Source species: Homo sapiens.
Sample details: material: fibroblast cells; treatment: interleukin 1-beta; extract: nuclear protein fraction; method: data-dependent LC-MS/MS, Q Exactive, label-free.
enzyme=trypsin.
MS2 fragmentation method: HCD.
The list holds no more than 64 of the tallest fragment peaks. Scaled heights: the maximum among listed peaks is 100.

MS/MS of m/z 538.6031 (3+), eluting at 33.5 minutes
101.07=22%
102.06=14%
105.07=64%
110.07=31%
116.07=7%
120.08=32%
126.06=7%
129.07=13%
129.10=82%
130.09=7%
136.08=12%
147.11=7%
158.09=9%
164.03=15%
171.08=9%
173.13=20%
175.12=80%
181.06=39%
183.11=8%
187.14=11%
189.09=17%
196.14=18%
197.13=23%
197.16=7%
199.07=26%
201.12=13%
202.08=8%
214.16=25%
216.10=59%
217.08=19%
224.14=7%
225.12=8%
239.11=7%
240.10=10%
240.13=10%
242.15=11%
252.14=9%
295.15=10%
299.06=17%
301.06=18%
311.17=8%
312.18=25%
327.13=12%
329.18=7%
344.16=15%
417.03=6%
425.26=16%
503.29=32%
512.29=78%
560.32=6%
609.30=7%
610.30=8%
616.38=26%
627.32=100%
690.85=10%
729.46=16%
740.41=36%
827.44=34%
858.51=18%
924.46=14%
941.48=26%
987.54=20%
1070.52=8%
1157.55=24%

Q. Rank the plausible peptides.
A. SQQLSENSLDSLHR
Confidence: confident, 99%

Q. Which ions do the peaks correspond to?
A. 175.12 (y1) | 312.18 (y2) | 425.26 (y3) | 512.29 (y4) | 627.32 (y5) | 740.41 (y6) | 827.44 (y7) | 941.48 (y8) | 1070.52 (y9) | 1157.55 (y10) | 216.10 (b2) | 344.16 (b3) | 158.09 (y1-NH3) | 295.15 (y2-NH3) | 609.30 (y5-H2O) | 610.30 (y5-NH3) | 924.46 (y8-NH3) | 690.85 (y12-H2O 2+) | 199.07 (b2-NH3) | 327.13 (b3-NH3) | 173.13 (int LS-CO) | 183.11 (int LS-H2O) | 189.09 (int SE-CO) | 201.12 (int LS) | 202.08 (int NS) | 214.16 (int QL-CO) | 217.08 (int SE) | 242.15 (int QL) | 311.17 (int QLS-H2O) | 329.18 (int QLS) | 101.07 (imm. Q) | 102.06 (imm. E) | 110.07 (imm. H)

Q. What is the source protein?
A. DENN domain-containing protein 2B (DENND2B, P78524), residues 515 to 528.

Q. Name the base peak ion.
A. Assignment for m/z 627.32: y5, i.e. the last 5 residues (DSLHR), charge 1+.

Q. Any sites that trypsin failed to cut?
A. There are none.

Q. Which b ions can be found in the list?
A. b2 and b3.